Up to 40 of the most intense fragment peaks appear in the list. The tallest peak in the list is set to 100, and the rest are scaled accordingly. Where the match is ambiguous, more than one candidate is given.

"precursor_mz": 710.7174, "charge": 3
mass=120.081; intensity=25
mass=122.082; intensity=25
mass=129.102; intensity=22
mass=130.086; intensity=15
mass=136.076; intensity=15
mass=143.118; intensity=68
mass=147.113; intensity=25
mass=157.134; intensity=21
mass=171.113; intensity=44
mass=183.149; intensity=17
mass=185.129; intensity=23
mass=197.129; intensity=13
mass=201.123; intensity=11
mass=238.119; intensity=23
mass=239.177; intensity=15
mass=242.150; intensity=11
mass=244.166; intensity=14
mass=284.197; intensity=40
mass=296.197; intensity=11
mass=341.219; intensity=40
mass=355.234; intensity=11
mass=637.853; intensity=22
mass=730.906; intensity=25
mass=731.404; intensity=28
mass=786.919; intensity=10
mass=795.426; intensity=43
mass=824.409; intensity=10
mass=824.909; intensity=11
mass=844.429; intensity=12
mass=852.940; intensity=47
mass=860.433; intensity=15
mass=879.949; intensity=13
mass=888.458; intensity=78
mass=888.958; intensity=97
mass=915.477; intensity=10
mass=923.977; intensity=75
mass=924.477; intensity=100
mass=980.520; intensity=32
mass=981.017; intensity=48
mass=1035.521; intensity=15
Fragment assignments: [(147.113, "y(1) +K"), (637.853, "y(11)(2+)"), (730.906, "y(13)(2+) +SV"), (795.426, "y(14)(2+) +E"), (852.940, "y(15)(2+) +D"), (888.458, "y(16)(2+) +A"), (923.977, "y(17)(2+) +A"), (980.520, "y(18)(2+) +L"), (171.113, "b(2) +GI"), (284.197, "b(3) +L"), (355.234, "b(4) +A"), (129.102, "y(1)-H2O"), (130.086, "y(1)-NH3"), (786.919, "y(14)-NH3(2+)"), (844.429, "y(15)-NH3(2+)"), (879.949, "y(16)-NH3(2+)"), (143.118, "a(2)"), (157.134, "internal-LA-CO"), (185.129, "internal-LA"), (242.150, "internal-LQ"), (731.404, "y(13)(2+) M+1"), (888.958, "y(16)(2+) M+1"), (924.477, "y(17)(2+) M+1"), (981.017, "y(18)(2+) M+1")]
Proposed peptide: GILAADESVGTMGN(deam)RLQRIK
Confidence in the match: toss-up, 55%
Close rivals: GILAADESVGTMGNRLQ(deam)RIK, long shot, 35%
Organism: Homo sapiens
Neutral mass: 2129.130 Da

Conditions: Organism(s): Homo sapiens. Digestion enzyme: trypsin. Acquired with HCD fragmentation.